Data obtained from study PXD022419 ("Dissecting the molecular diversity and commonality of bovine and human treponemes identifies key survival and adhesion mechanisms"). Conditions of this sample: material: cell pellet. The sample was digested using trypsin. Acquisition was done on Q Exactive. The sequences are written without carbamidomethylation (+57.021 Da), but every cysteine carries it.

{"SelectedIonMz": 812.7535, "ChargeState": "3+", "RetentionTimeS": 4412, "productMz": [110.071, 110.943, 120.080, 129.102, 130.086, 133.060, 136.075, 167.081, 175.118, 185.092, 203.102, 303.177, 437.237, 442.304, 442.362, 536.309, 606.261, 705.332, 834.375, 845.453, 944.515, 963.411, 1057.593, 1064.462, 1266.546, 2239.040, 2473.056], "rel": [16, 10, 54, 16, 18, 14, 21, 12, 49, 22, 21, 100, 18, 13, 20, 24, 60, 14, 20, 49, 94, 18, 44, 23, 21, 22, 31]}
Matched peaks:
ion	m/z
y(1) +R	175.118
y(3) +GA	303.177
y(6) +GMD	606.261
y(7) +V	705.332
y(8) +E	834.375
y(9) +E	963.411
y(10) +T	1064.462
y(12) +TT	1266.546
b(8)	845.453
b(9) +V	944.515
b(10) +L	1057.593
TT-H2O internal	185.092
TT internal	203.102
PPLE internal	437.237
PPLEV internal	536.309
H immonium	110.071
Candidates:
  SLAHPPLEVLITTTEEVGMDGAR	99%
Mass error: +0.8 ppm
Intensity explained: 72%
Bond coverage: 11 of 22
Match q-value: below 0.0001